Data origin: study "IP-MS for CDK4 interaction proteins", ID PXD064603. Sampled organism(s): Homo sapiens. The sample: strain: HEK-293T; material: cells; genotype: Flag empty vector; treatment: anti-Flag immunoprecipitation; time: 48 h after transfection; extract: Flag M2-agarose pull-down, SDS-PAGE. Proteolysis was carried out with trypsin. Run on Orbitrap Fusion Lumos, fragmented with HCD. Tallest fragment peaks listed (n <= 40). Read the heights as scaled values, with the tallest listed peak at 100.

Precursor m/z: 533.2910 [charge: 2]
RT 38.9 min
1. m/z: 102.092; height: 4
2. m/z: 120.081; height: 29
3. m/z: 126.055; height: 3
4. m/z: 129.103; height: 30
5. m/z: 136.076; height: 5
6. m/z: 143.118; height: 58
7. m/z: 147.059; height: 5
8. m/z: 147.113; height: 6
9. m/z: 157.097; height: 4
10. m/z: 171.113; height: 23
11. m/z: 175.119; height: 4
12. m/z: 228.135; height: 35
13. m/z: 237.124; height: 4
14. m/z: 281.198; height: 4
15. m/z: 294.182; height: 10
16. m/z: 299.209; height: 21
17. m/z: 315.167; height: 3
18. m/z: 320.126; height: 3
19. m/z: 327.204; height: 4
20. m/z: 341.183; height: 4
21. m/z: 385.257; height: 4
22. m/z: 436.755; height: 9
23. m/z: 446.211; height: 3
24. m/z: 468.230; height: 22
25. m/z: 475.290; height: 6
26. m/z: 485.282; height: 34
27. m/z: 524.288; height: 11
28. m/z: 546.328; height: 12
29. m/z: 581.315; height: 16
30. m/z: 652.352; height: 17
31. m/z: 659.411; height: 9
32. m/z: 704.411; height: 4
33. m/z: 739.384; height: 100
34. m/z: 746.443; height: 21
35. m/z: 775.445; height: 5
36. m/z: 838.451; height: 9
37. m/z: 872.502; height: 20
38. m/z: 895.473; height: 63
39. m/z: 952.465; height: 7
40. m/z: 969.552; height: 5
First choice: GLGVSALC[+71.0371]FK, probable
Mods: propionamide on C8; Chemical formula: C48H80N12O13S; Calculated monoisotopic mass: 1064.5689 Da; Mass error: -1.3 ppm; Matched intensity: 73%; Cleavages seen: 8 of 9; Protein's organism: Homo sapiens; Measured neutral mass: 1064.567 Da
Matched peaks: 120.081 (imm F) | 129.103 (y1-H2O) | 143.118 (a2) | 147.113 (y1) | 157.097 (int GV) | 171.113 (b2) | 228.135 (b3) | 294.182 (y2) | 299.209 (a4) | 315.167 (int GVSA) | 327.204 (b4) | 446.211 (int SALC[+71.0371]) | 468.230 (y3) | 524.288 (prec-H2O^2) | 581.315 (y4) | 652.352 (y5) | 739.384 (y6) | 838.451 (y7) | 895.473 (y8)